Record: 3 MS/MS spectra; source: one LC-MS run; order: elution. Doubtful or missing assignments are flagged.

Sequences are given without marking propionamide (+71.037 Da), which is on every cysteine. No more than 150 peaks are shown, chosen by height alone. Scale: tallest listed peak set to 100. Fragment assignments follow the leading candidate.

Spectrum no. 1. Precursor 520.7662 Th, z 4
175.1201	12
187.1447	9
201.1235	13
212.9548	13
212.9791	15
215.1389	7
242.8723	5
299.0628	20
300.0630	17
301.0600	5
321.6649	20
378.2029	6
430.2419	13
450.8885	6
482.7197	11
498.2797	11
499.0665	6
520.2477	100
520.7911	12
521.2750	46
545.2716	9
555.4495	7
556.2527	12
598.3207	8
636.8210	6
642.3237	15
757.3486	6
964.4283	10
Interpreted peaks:
mz,ion
175.1201,y1
498.2797,y4
964.4283,y8
482.7197,y8^2
556.2527,y9^2
215.1389,b2
598.3207,b6
187.1447,a2
Sequence: LTNTPAVISAFSTM[Oxidation]MSVHR isolated at M+1 (prob. 50%); alternatively LTNTPAVISAFSTMM[Oxidation]SVHR isolated at M+1 (prob. 40%)

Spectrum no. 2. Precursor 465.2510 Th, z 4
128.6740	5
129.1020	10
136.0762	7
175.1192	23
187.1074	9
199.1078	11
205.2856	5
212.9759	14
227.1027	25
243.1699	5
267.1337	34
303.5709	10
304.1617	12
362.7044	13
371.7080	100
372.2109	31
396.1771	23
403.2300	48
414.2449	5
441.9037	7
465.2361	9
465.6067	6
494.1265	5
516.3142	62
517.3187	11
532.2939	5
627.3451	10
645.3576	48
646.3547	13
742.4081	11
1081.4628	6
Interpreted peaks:
mz,ion
175.1192,y1
304.1617,y2
516.3142,y4
645.3576,y5
742.4081,y6
371.7080,y6^2
627.3451,b6
362.7044,y6-H2O^2
199.1078,internal PE-CO
227.1027,internal PE
136.0762,immonium Y
372.2109,y6^2 M+1
517.3187,y4 M+1
Sequence: GQSIQLYPEVPEVLER isolated at M+1 (prob. 90%)

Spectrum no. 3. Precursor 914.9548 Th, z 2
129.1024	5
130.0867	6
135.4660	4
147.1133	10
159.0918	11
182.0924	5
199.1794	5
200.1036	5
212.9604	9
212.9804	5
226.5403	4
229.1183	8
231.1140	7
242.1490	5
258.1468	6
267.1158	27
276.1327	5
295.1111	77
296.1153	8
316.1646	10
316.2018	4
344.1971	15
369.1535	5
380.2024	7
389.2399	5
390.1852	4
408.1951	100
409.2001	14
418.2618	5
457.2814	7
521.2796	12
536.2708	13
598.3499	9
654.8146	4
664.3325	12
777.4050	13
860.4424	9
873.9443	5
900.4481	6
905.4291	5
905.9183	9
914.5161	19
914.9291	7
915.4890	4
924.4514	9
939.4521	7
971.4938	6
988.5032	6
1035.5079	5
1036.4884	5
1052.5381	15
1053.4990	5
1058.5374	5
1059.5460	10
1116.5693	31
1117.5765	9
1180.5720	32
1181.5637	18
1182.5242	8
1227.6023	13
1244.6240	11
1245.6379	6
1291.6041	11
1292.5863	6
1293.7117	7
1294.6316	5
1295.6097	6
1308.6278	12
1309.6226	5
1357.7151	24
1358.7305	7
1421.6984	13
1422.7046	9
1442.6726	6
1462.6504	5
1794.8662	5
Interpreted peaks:
mz,ion
147.1133,y1
389.2399,y3
924.4514,y7
1180.5720,y10
1308.6278,y11
654.8146,y11^2
1421.6984,y12
295.1111,b2
408.1951,b3
521.2796,b4
777.4050,b7
1036.4884,b9
129.1024,y1-H2O
130.0867,y1-NH3
258.1468,y2-H2O
1291.6041,y11-NH3
231.1140,b2-CH4SO
344.1971,b3-CH4SO
390.1852,b3-H2O
457.2814,b4-CH4SO
267.1158,a2
380.2024,a3
200.1036,internal AQ
242.1490,internal LQ
296.1153,b2 M+1
409.2001,b3 M+1
1309.6226,y11 M+1
1422.7046,y12 M+1
Sequence: M[Oxidation]FLLQGAQMLQM[Dioxidation]LEK (prob. 90%)

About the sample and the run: The sample was prepared from Bos taurus. Sample details: strain: German Holstein; material: kidney cortex and medulla; medium: total mixed ration, 15% crude protein. Digestion protease: trypsin. Source instrument: Q Exactive HF.